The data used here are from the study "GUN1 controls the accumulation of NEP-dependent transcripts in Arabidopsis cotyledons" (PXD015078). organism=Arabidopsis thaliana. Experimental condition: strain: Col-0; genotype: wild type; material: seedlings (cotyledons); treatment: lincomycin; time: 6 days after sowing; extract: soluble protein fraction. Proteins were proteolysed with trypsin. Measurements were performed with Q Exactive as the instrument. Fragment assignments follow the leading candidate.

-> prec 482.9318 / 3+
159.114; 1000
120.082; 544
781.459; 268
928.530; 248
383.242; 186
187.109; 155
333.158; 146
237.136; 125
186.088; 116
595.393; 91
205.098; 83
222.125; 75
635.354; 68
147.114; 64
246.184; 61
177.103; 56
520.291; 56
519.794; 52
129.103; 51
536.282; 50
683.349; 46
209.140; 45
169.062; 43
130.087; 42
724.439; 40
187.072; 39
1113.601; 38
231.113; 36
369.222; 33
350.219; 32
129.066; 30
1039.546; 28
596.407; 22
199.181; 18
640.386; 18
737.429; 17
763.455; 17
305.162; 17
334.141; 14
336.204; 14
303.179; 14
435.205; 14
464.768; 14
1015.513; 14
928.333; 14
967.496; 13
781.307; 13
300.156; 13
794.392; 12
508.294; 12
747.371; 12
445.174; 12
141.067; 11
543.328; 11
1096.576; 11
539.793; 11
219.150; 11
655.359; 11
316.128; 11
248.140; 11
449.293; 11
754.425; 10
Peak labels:
ion	m/z
a2+	159.114
imm. F	120.082
y7+	781.459
y8+	928.530
y3+	383.242
b2+	187.109
internal FGQ	333.158
internal VH	237.136
internal GQ	186.088
y5+	595.393
internal FG	205.098
y1+	147.114
y2+	246.184
internal FG-CO	177.103
y9-NH3++	520.291
y9-H2O++	519.794
y1-H2O+	129.103
internal VH-CO	209.140
internal GE-H2O	169.062
y1-NH3+	130.087
y6+	724.439
internal GE	187.072
y10+	1113.601
internal LVH	350.219
y7-H2O+	763.455
internal FGE	334.141
internal VHV	336.204
y8++	464.768
internal GEL	300.156
y10-NH3+	1096.576
internal FGE-H2O	316.128
internal LVHV	449.293
Candidate: SVFGQFGELVHVK
Probability: 99%
Monoisotopic mass: 1445.7667 Da | Error: +4.7 ppm | Share of listed intensity explained: 85% | Backbone bonds with an ion: 9 of 12 | Neutral mass: 1445.774 Da | Stretches of unproven order: S1-V2, G4-Q5, L9-V10